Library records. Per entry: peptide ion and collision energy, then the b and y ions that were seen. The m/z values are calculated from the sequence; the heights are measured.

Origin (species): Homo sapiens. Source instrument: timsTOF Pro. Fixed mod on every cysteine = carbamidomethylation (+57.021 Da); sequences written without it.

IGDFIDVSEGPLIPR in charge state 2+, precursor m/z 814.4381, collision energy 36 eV
-----
272.172 (Intensität 99) [y2]
286.140 (Intensität 82) [b3]
385.256 (Intensität 23) [y3]
433.208 (Intensität 75) [b4]
546.292 (Intensität 22) [b5]
595.393 (Intensität 37) [y5]
652.414 (Intensität 66) [y6]
661.319 (Intensität 54) [b6]
760.388 (Intensität 61) [b7]
781.457 (Intensität 23) [y7]
868.489 (Intensität 100) [y8]
967.557 (Intensität 37) [y9]
976.462 (Intensität 10) [b9]
1033.484 (Intensität 20) [b10]
1082.584 (Intensität 10) [y10]
1195.668 (Intensität 50) [y11]
1342.737 (Intensität 9) [y12]
1356.705 (Intensität 9) [b13]
-----

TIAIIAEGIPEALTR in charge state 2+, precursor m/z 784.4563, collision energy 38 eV
-----
215.139 (Intensität 15) [b2]
286.176 (Intensität 100) [b3]
399.260 (Intensität 46) [b4]
460.288 (Intensität 34) [y4]
512.344 (Intensität 24) [b5]
583.381 (Intensität 29) [b6]
686.383 (Intensität 84) [y6]
712.424 (Intensität 23) [b7]
769.445 (Intensität 32) [b8]
799.467 (Intensität 13) [y7]
856.489 (Intensität 54) [y8]
882.529 (Intensität 23) [b9]
985.531 (Intensität 51) [y9]
1056.568 (Intensität 61) [y10]
1169.652 (Intensität 36) [y11]
1282.737 (Intensität 13) [y12]
1353.774 (Intensität 13) [y13]
1393.794 (Intensität 17) [b14]
-----

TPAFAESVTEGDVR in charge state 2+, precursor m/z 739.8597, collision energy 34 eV
-----
270.145 (Intensität 100) [b3]
274.187 (Intensität 83) [y2]
389.214 (Intensität 67) [y3]
417.213 (Intensität 57) [b4]
446.236 (Intensität 31) [y4]
488.250 (Intensität 81) [b5]
575.278 (Intensität 24) [y5]
617.293 (Intensität 65) [b6]
676.326 (Intensität 98) [y6]
704.325 (Intensität 24) [b7]
775.394 (Intensität 73) [y7]
803.393 (Intensität 23) [b8]
862.427 (Intensität 52) [y8]
991.469 (Intensität 54) [y9]
1062.506 (Intensität 89) [y10]
1205.532 (Intensität 13) [b12]
1209.575 (Intensität 30) [y11]
1280.612 (Intensität 46) [y12]
1377.664 (Intensität 29) [y13]
-----

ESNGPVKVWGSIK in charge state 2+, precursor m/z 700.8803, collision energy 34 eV
-----
260.197 (Intensität 46) [y2]
347.229 (Intensität 86) [y3]
388.146 (Intensität 69) [b4]
404.250 (Intensität 90) [y4]
584.267 (Intensität 78) [b6]
590.330 (Intensität 93) [y5]
689.398 (Intensität 100) [y6]
811.431 (Intensität 83) [b8]
817.493 (Intensität 42) [y7]
997.510 (Intensität 14) [b9]
1013.614 (Intensität 94) [y9]
1070.636 (Intensität 39) [y10]
1141.564 (Intensität 15) [b11]
1184.679 (Intensität 39) [y11]
-----

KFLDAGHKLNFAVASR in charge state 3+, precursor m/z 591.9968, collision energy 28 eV
-----
276.171 (Intensität 10) [b2]
333.188 (Intensität 52) [y3]
389.255 (Intensität 44) [b3]
432.257 (Intensität 8) [y4]
449.251 (Intensität 43) [b8(2+)]
503.294 (Intensität 31) [y5]
503.296 (Intensität 52) [y9(2+)]
504.282 (Intensität 14) [b4]
505.793 (Intensität 29) [b9(2+)]
562.814 (Intensität 34) [b10(2+)]
571.825 (Intensität 48) [y10(2+)]
600.336 (Intensität 39) [y11(2+)]
635.854 (Intensität 36) [y12(2+)]
636.348 (Intensität 49) [b11(2+)]
650.362 (Intensität 22) [y6]
693.368 (Intensität 100) [y13(2+)]
721.401 (Intensität 16) [b13(2+)]
749.910 (Intensität 31) [y14(2+)]
764.405 (Intensität 32) [y7]
769.399 (Intensität 34) [b7]
823.444 (Intensität 42) [y15(2+)]
877.489 (Intensität 17) [y8]
897.494 (Intensität 38) [b8]
1005.584 (Intensität 16) [y9]
-----

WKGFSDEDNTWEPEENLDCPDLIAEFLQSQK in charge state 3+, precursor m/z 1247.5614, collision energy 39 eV
-----
362.203 (Intensität 82) [y3]
490.262 (Intensität 100) [y4]
721.330 (Intensität 79) [b6]
879.457 (Intensität 71) [y7]
1039.442 (Intensität 57) [b17(2+)]
1079.443 (Intensität 78) [b9]
1123.536 (Intensität 91) [y19(2+)]
1495.612 (Intensität 28) [b12]
1548.773 (Intensität 32) [y13]
-----

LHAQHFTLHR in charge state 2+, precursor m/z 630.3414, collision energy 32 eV
-----
251.150 (Intensität 45) [b2]
322.187 (Intensität 22) [b3]
450.246 (Intensität 10) [b4]
526.310 (Intensität 55) [y4]
587.305 (Intensität 56) [b5]
673.378 (Intensität 100) [y5]
734.373 (Intensität 42) [b6]
810.437 (Intensität 76) [y6]
938.495 (Intensität 47) [y7]
948.505 (Intensität 39) [b8]
1009.533 (Intensität 55) [y8]
-----

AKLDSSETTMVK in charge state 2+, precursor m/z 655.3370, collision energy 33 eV
-----
313.223 (Intensität 39) [b3]
377.222 (Intensität 88) [y3]
428.250 (Intensität 100) [b4]
478.269 (Intensität 59) [y4]
515.282 (Intensität 60) [b5]
579.317 (Intensität 50) [y5]
708.360 (Intensität 11) [y6]
795.392 (Intensität 35) [y7]
832.405 (Intensität 25) [b8]
882.424 (Intensität 100) [y8]
933.452 (Intensität 86) [b9]
997.451 (Intensität 98) [y9]
1064.493 (Intensität 51) [b10]
1110.535 (Intensität 89) [y10]
1163.561 (Intensität 50) [b11]
-----

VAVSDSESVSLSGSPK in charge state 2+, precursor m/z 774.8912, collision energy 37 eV
-----
244.166 (Intensität 21) [y2]
774.436 (Intensität 100) [y8]
775.347 (Intensität 80) [b8]
1192.569 (Intensität 62) [y12]
1305.617 (Intensität 15) [b14]
-----

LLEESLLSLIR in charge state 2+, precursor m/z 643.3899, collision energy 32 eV
-----
356.218 (Intensität 50) [b3]
485.261 (Intensität 94) [b4]
488.319 (Intensität 100) [y4]
572.293 (Intensität 62) [b5]
601.403 (Intensität 56) [y5]
685.377 (Intensität 54) [b6]
714.487 (Intensität 69) [y6]
798.461 (Intensität 20) [b7]
801.519 (Intensität 24) [y7]
930.562 (Intensität 37) [y8]
998.577 (Intensität 63) [b9]
1059.604 (Intensität 96) [y9]
1172.688 (Intensität 29) [y10]
-----